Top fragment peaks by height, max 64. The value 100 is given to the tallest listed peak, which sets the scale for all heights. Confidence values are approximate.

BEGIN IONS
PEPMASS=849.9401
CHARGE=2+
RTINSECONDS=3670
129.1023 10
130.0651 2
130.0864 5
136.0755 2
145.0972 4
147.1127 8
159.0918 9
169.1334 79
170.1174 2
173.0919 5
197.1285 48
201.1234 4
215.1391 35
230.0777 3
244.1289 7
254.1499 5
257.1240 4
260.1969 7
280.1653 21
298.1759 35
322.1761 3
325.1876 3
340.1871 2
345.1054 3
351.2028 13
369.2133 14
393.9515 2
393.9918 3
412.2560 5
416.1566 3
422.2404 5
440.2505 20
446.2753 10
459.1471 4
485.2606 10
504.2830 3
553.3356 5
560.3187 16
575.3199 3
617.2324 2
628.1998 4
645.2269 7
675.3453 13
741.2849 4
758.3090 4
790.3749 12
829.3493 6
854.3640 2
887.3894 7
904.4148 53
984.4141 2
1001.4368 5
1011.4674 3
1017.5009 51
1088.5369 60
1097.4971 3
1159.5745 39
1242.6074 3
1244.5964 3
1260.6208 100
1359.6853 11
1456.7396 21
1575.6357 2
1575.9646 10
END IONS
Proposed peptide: EIPVTAAINDDNWIK
Reliability: 99%
Other candidates: none
Molecular formula: C76H119N19O25; Calculated monoisotopic mass: 1697.8625 Da; Error: +1.9 ppm; Share of listed intensity explained: 86%; Bonds covered: 13 of 14; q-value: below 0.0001; Taxon: Schistosoma mansoni; Observed mass: 1697.866 Da; Order not fixed by the main ion series: E1-I2
Peak annotations: {"147.1127": "y1", "260.1969": "y2", "446.2753": "y3", "560.3187": "y4", "675.3453": "y5", "790.3749": "y6", "904.4148": "y7", "1017.5009": "y8", "1088.5369": "y9", "1159.5745": "y10", "1260.6208": "y11", "1359.6853": "y12", "1456.7396": "y13", "340.1871": "b3", "129.1023": "y1-18", "130.0864": "y1-17", "887.3894": "y7-17", "1242.6074": "y11-18", "322.1761": "b3-18", "215.1391": "a2", "145.0972": "int(TA-28)", "169.1334": "int(PV-28)", "173.0919": "int(TA)", "197.1285": "int(PV)", "201.1234": "int(VT)", "230.0777": "int(ND)", "244.1289": "int(TAA)", "280.1653": "int(PVT-18)", "298.1759": "int(PVT)", "345.1054": "int(NDD)", "369.2133": "int(PVTA)", "416.1566": "int(DNW)", "440.2505": "int(PVTAA)", "459.1471": "int(NDDN)", "553.3356": "int(PVTAAI)", "159.0918": "imm. W"}

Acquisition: Organism: Schistosoma mansoni. The sample: material: esophageal fragment; time: adult, 45 days after mouse infection. Digestion was done with trypsin.